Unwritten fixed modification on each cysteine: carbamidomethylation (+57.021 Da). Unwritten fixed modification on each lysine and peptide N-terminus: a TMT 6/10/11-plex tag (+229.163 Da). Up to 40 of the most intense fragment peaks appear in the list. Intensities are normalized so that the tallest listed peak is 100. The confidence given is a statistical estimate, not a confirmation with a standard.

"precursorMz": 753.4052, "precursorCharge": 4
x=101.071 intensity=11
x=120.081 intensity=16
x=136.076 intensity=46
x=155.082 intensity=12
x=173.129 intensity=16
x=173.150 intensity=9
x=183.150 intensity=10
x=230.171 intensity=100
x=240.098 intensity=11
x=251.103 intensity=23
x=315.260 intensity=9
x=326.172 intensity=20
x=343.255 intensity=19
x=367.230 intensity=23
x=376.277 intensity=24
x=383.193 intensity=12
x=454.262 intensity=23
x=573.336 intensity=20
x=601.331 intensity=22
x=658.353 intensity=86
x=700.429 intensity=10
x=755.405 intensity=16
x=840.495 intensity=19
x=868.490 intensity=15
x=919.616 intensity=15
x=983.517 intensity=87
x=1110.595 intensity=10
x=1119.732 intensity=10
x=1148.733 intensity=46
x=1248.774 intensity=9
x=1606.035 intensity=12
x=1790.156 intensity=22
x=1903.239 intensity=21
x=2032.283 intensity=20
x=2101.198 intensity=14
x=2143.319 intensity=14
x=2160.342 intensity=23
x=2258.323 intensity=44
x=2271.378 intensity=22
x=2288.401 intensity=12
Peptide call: VQTLEELEELGKEECFQNK [0.60]
Fragment annotation: y1 376.28, imm(Q) 101.07, imm(F) 120.08, tag ion 230.17

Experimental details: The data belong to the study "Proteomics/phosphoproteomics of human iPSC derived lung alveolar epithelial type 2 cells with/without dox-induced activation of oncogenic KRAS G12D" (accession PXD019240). The sample was taken from Homo sapiens. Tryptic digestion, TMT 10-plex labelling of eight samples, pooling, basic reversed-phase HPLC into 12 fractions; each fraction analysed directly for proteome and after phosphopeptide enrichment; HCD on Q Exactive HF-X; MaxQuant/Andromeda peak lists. Conditions of this sample: strain: iPSC line with NKX2-1 GFP and SFTPC tdTomato reporters; material: iPSC-derived alveolar epithelial type 2 cells; genotype: doxycycline-inducible KRAS G12D in AAVS1; extract: whole proteome; tmt mix: doxycycline vs vehicle. Peptides were produced with trypsin as the protease. Spectrometer: Q Exactive HF-X. Multiply charged fragments may be listed at their singly charged m/z, since the data were charge-deconvoluted.